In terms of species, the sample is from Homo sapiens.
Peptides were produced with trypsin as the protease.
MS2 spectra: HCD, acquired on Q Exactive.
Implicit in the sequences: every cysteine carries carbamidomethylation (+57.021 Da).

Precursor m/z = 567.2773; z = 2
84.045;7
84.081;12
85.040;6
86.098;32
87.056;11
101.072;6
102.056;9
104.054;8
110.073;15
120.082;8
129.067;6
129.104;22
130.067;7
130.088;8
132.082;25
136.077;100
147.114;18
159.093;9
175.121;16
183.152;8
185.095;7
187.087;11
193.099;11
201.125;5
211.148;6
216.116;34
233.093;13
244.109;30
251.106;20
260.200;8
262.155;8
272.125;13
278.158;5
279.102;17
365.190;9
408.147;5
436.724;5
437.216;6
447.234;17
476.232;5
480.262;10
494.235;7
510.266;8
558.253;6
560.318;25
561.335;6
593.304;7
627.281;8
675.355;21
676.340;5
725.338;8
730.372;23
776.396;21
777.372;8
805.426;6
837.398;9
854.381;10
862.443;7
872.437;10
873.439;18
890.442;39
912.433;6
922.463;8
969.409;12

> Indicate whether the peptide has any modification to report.
No.

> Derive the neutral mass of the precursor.
1132.540 Da; that is (m/z − 1.00728) times 2.

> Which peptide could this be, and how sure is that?
GWNTDISNAR
How sure: 0.99

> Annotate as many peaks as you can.
86.098 (imm(L/I)), 87.056 (imm(N)), 159.093 (imm(W)), 175.121 (y1), 216.116 (a2), 244.109 (b2), 436.724 (y8-H2O 2+), 437.216 (y8-NH3 2+), 447.234 (y4), 560.318 (y5), 675.355 (y6), 776.396 (y7), 872.437 (y8-H2O), 890.442 (y8)

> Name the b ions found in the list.
b2.

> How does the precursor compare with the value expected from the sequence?
Taking 567.2703 as the calculated m/z, the error equals +12.3 ppm.